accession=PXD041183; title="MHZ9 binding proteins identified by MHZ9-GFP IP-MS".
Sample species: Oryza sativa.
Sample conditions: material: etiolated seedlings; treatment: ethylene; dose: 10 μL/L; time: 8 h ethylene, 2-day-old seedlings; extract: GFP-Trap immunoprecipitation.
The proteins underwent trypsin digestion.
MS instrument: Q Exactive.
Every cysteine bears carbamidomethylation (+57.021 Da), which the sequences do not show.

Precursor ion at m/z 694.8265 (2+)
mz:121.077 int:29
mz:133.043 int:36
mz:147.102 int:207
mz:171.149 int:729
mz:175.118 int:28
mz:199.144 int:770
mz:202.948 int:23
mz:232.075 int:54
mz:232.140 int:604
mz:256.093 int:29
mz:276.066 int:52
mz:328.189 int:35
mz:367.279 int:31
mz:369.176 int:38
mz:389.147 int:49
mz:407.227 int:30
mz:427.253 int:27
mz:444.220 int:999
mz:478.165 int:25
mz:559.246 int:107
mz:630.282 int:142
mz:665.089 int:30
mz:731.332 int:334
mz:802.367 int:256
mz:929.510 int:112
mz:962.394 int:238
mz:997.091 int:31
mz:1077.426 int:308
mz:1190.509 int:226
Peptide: VVLDCATADPDGR
Match confidence: firm, 99%
Modified residues: only the fixed ones | Molecular formula: C56H93N17O22S | Calculated monoisotopic mass: 1387.6402 Da | Error: -1.2 ppm | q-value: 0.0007 | Order not fixed by the main ion series: P10-D11
Assignments:
mz:121.077 int:29 ?
mz:133.043 int:36 imm C(cam)
mz:147.102 int:207 ?
mz:171.149 int:729 a2+
mz:175.118 int:28 y1+
mz:199.144 int:770 b2+
mz:202.948 int:23 ?
mz:232.075 int:54 internal CA
mz:232.140 int:604 y2+
mz:256.093 int:29 ?
mz:276.066 int:52 internal DC
mz:328.189 int:35 internal VLD
mz:367.279 int:31 ?
mz:369.176 int:38 ?
mz:389.147 int:49 internal LDC
mz:407.227 int:30 ?
mz:427.253 int:27 b4+
mz:444.220 int:999 y4+
mz:478.165 int:25 ?
mz:559.246 int:107 y5+
mz:630.282 int:142 y6+
mz:665.089 int:30 ?
mz:731.332 int:334 y7+
mz:802.367 int:256 y8+
mz:929.510 int:112 ?
mz:962.394 int:238 y9+
mz:997.091 int:31 ?
mz:1077.426 int:308 y10+
mz:1190.509 int:226 y11+